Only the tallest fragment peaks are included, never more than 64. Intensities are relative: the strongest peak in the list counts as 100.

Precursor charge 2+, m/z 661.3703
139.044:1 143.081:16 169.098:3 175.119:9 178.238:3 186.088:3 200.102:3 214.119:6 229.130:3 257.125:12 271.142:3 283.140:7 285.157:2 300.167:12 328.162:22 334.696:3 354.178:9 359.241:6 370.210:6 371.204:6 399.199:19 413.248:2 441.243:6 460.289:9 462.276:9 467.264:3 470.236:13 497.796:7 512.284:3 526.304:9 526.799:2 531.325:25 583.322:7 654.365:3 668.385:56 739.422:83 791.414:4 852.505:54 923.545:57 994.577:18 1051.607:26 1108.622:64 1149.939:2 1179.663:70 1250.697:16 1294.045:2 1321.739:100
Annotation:
mz,ion
175.119,y1
359.241,y3
460.289,y4
531.325,y5
668.385,y6
739.422,y7
370.210,y7^2+
852.505,y8
923.545,y9
462.276,y9^2+
994.577,y10
497.796,y10^2+
1051.607,y11
526.304,y11^2+
1108.622,y12
1179.663,y13
1250.697,y14
143.081,b2
214.119,b3
271.142,b4
328.162,b5
399.199,b6
470.236,b7
583.322,b8
791.414,b10
300.167,a5
371.204,a6
1321.739,precursor
186.088,int. AGG
200.102,int. AAG
257.125,int. AAGG
Matches:
#1 AAAGGAALAHATALR (99%)
Mods: none
Chemical formula: C56H96N20O17
Calculated mass: 1320.7262 Da
Matched intensity: 93%
Protein: N-alpha-acetyltransferase 16, NatA auxiliary subunit-like (LOC113500220, A0A7E5W959)
Location: 194-208
Residues whose order the peaks leave open: A13-L14

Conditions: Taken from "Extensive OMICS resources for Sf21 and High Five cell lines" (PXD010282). The study covers Spodoptera frugiperda and Trichoplusia ni. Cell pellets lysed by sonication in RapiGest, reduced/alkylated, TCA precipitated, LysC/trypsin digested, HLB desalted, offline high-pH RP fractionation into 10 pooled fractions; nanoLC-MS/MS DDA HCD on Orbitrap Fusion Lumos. The sample: strain: High Five; material: cells; extract: tryptic peptides, high pH reversed-phase prefractionated; method: MaxQuant Andromeda peak list, HCD FTMS. Proteins were proteolysed with trypsin. The software merged each recognised isotope cluster into one peak at charge 1.